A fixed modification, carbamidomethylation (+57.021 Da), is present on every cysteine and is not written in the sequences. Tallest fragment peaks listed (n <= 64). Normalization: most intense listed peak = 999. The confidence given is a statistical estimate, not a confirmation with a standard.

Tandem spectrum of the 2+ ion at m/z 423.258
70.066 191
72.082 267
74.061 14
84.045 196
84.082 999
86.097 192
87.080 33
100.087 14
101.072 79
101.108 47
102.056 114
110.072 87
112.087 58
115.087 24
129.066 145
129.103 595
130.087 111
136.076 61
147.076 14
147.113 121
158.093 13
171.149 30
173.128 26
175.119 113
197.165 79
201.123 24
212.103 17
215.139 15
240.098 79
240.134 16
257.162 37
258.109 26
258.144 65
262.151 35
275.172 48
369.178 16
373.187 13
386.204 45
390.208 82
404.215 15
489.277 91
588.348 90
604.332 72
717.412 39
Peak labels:
- 147.11: y1 +K
- 275.17: y2 +Q
- 404.22: y3 +E
- 604.33: y5 +TV
- 717.41: y6 +I
- 129.10: y1-H2O
- 130.09: y1-NH3
- 257.16: y2-H2O
- 258.14: y2-NH3
- 386.20: y3-H2O
- 101.11: a1
- 72.08: imm(V)
- 74.06: imm(T)
- 84.05: imm(E-H2O)
- 84.08: imm(K-NH3)
- 86.10: imm(L/I)
- 101.07: imm(Q)
- 102.06: imm(E)
Rank 1: KITVEQK - fairly confident, 90%
Theoretical neutral mass: 844.5018 Da
Intensity explained: 69%
Cleavages seen: 5 of 6

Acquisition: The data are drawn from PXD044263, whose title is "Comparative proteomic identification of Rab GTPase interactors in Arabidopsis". The sample derives from Arabidopsis thaliana. Recorded for this sample: strain: Col-0; material: roots; treatment: naphthyl acetic acid; dose: 5 µM; time: 3 days after treatment (17 days growth); medium: 0.3x Murashige and Skoog, 1% sucrose, liquid; extract: anti-GFP co-immunoprecipitation of crosslinked microsomes. Proteins were cut into peptides with trypsin. Tandem mass spectra were obtained on Q Exactive.